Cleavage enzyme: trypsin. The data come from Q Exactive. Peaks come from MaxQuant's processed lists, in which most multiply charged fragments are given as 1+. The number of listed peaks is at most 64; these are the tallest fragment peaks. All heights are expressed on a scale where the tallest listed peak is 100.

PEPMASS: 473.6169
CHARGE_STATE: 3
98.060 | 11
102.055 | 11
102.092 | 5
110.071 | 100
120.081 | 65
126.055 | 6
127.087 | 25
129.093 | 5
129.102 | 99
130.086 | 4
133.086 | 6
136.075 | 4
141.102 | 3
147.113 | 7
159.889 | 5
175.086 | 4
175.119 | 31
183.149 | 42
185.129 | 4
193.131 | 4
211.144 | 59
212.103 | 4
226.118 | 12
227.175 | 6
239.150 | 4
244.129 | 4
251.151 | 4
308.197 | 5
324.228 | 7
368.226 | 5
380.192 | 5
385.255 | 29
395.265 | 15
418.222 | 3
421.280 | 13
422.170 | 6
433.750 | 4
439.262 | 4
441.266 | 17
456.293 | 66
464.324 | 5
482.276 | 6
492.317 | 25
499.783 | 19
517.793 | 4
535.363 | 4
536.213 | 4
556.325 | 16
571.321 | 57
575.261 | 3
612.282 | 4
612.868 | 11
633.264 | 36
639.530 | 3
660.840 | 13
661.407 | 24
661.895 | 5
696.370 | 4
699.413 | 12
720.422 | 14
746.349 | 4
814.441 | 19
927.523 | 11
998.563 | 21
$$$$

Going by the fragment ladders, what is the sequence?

Given a precursor m/z of 473.6169 and a charge of 3+, the neutral mass equals 1417.829 Da.

We read the y series from the C-terminus, starting from water plus a proton (19.018):
y1 175.119: +156.101 = R
y3 385.255: +210.136 = a gap (could be L/I + P, in either order)
y4 456.293: +71.038 = A
y5 571.321: +115.028 = D
y6 699.413: +128.092 = K
y7 814.441: +115.028 = D
y8 927.523: +113.082 = L/I
y9 998.563: +71.040 = A
Delta mass, final y ion to intact peptide (MH+): 420.27 = an unresolved gap

b ions: N-terminus first, starting mass one proton (1.007):
b? 308.197: +307.190 = an unresolved gap
b? 421.280: +113.083 = L/I
b? 492.317: +71.037 = A
b? 720.422: +228.105 = a gap (could be D + L/I, or E + V, or M + P, or N + N, in either order)

What the steps support is (307.190 Da)LALDKDA(210.136 Da)R; they leave the rest open. L = Leu or Ile.

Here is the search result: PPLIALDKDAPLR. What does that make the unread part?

Gap 307.190 -> PPL (307.190)
Gap 210.136 -> PL (210.137)
Whole peptide: calculated 1417.829 Da, measured 1417.829.

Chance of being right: 99%
Peak assignments:
| m/z | ion |
|---|---|
| 175.119 | y1+ |
| 193.131 | y3++ |
| 308.197 | b3+ |
| 324.228 | PLI internal |
| 368.226 | y3-NH3+ |
| 385.255 | y3+ |
| 395.265 | PLIA internal |
| 421.280 | b4+ |
| 439.262 | y4-NH3+ |
| 441.266 | y12+++ |
| 456.293 | y4+ |
| 464.324 | a5+ |
| 482.276 | b9++ |
| 492.317 | b5+ |
| 499.783 | y9++ |
| 517.793 | b10++ |
| 556.325 | y10++ |
| 571.321 | y5+ |
| 612.868 | y11++ |
| 699.413 | y6+ |
| 720.422 | b7+ |
| 814.441 | y7+ |
| 927.523 | y8+ |
| 998.563 | y9+ |